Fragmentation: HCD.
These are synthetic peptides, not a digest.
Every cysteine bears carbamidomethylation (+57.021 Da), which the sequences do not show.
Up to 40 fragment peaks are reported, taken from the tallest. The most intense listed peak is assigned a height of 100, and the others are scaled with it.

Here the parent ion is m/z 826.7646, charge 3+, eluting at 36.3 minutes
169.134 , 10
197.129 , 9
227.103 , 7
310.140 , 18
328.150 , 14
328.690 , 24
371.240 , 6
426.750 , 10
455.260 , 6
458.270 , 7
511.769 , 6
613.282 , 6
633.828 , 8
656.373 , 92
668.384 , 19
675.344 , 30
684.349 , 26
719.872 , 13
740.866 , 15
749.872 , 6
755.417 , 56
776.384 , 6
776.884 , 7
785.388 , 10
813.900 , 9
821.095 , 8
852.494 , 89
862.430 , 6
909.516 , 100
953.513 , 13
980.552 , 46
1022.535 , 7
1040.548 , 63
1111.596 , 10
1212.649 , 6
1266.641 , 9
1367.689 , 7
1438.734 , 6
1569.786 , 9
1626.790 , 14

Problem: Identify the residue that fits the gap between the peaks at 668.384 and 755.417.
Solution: The interval measures 87.033 and matches serine (S), residue mass 87.032.

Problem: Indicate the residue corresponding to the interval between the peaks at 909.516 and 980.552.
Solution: The distance between the peaks is 71.036, which fits the residue mass of alanine (A), 71.037.

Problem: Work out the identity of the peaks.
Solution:
m/z 371.240: y3
m/z 458.270: y4
m/z 656.373: y6
m/z 328.690: y6²⁺
m/z 852.494: y8
m/z 426.750: y8²⁺
m/z 909.516: y9
m/z 455.260: y9²⁺
m/z 980.552: y10
m/z 1111.596: y11
m/z 1212.649: y12
m/z 1438.734: y14
m/z 719.872: y14²⁺
m/z 668.384: b6
m/z 755.417: b7
m/z 953.513: b9
m/z 1040.548: b10
m/z 1266.641: b12
m/z 633.828: b12²⁺
m/z 1367.689: b13
m/z 684.349: b13²⁺
m/z 749.872: b14²⁺
m/z 785.388: b15²⁺
m/z 1626.790: b16
m/z 813.900: b16²⁺
m/z 862.430: b17²⁺
m/z 1022.535: b10-H2O
m/z 511.769: b10-H2O²⁺
m/z 675.344: b13-H2O²⁺
m/z 740.866: b14-H2O²⁺
m/z 776.384: b15-H2O²⁺
m/z 821.095: p-NH3³⁺
m/z 169.134: int. PV-CO
m/z 197.129: int. PV
m/z 227.103: int. PE
m/z 310.140: int. PET-H2O
m/z 328.150: int. PET
m/z 613.282: int. PTSPET
m/z 776.884: b15-H2O²⁺ M+1

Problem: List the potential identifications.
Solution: RGNLNLSPTSPETMAGPVPTSPVR
Probability: 0.99